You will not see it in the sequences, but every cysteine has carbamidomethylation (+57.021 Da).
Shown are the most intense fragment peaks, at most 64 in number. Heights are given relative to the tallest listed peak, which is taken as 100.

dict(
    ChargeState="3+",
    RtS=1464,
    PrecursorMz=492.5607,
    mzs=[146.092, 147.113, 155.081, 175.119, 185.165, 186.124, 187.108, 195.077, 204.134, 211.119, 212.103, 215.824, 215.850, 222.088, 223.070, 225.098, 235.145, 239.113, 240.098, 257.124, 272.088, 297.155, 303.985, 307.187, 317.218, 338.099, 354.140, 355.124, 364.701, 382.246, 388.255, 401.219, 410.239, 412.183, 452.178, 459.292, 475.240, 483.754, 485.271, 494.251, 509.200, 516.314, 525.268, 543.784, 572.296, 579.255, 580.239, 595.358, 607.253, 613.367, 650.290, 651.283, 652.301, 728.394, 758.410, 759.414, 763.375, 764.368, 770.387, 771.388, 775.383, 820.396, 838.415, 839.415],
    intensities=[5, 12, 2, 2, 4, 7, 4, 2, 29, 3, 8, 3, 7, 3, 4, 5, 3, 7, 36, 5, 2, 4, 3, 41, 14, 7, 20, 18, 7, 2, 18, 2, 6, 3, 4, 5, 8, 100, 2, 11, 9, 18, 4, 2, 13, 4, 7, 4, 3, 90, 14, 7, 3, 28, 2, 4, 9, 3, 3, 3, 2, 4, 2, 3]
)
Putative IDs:
- DGCGVGEVAAGN(deam)GRR - 60%
Neutral mass: 1474.660 Da
Annotation: 175.119 (y1), 401.219 (y8++), 494.251 (y10++), 543.784 (y11++), 572.296 (y12++), 651.283 (b14++)

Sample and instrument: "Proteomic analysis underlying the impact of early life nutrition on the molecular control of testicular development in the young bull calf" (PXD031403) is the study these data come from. The sample was obtained from Bos taurus. Conditions of this sample: material: testes parenchyma. The proteins had been digested by trypsin. The peptide ions were fragmented by HCD; the mass spectrometer was Q Exactive.